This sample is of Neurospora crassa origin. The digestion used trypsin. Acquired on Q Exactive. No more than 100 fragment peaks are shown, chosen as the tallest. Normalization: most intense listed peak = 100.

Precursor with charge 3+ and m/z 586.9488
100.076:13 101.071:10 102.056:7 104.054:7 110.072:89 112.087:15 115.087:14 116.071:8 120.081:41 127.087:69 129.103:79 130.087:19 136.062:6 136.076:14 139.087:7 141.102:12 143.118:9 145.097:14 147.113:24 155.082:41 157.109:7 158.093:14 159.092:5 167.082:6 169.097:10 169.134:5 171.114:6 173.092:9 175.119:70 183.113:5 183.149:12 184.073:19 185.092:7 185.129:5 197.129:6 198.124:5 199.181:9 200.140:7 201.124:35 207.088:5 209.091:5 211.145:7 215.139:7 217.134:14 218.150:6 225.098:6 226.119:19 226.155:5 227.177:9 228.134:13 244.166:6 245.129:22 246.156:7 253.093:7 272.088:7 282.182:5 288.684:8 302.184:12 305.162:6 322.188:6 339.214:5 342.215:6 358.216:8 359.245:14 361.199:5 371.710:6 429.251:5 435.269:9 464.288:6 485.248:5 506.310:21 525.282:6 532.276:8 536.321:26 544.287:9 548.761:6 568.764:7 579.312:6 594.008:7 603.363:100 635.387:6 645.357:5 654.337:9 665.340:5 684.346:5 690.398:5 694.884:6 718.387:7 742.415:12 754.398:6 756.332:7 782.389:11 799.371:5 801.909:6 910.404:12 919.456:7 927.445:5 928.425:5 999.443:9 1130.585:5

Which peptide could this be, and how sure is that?
RLS[+79.9663]WEQHPLAENAK 0.99

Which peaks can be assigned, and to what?
101.071	immonium Q
102.056	immonium E
110.072	immonium H
112.087	immonium R-NH3
127.087	b_2-NH3^2
129.103	y_1-H2O
130.087	y_1-NH3
147.113	y_1
159.092	immonium W
200.140	y_2-H2O
201.124	y_2-NH3
218.150	y_2
282.182	internal PLA
339.214	b_3-H3PO4
371.710	y_7^2
532.276	y_5
645.357	y_6
654.337	b_5-H3PO4
665.340	b_11-H3PO4^2
742.415	y_7
782.389	b_6-H3PO4
919.456	b_7-H3PO4

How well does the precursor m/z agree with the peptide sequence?
The calculated m/z equals 586.9490; accordingly, the error equals -0.3 ppm.

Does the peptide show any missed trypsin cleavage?
The peptide has 1, after R1.

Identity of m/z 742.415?
m/z: 742.415 | Ion: y_7 | Description: the last 7 residues (PLAENAK), charge 1+